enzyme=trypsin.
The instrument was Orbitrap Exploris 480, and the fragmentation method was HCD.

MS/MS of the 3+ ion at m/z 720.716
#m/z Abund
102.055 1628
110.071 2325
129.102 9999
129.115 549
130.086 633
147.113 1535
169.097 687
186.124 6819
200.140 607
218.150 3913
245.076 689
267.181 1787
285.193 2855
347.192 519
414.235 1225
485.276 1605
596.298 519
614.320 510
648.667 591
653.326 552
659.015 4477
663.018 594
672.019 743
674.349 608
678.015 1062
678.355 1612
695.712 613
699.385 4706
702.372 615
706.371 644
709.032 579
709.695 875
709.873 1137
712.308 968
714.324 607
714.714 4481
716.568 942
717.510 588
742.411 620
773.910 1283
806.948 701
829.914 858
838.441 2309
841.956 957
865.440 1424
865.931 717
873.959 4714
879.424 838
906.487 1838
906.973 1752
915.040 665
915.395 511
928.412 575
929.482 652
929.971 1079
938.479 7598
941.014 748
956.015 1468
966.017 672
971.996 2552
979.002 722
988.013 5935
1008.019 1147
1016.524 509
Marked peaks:
- y1 +K, 147.113
- y2 +A, 218.150
- y3 +E, 347.192
- y10^2+, 596.298
- y11^2+ +R, 674.349
- y12^2+ +A, 709.873
- y13^2+ +K, 773.910
- y14^2+ +E, 838.441
- y15^2+ +A, 873.959
- y16^2+ +E, 938.479
- y17^2+ +V, 988.013
- y17^3+, 659.015
- b2 +GK, 186.124
- b3 +V, 285.193
- b4 +E, 414.235
- b5 +A, 485.276
- b6 +E, 614.320
- b7 +K, 742.411
- b17^2+, 971.996
- y1-18, 129.102
- y1-17, 130.086
- y2-18, 200.140
- y8-18, 929.482
- y14-17^2+, 829.914
- y15-64^2+, 841.956
- y15-17^2+, 865.440
- y16-17^2+, 929.971
- y17-64^2+, 956.015
- y17-18^2+, 979.002
- b2-17, 169.097
- b3-18, 267.181
- p-64^3+, 699.385
- p-18^3+, 714.714
- immonium E, 102.055
- immonium R, 129.115
Candidates:
* GKVEAEKARPM[+15.9949]EETKLEAK (almost certain, 99%)
PTMs: oxidation on M11
Elemental formula: C91H158N26O32S
Calculated mass: 2159.1256 Da
Matched intensity: 77%
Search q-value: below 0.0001
Measured neutral mass: 2159.126 Da
Residues the ladder does not order: G1-K2, P10-L16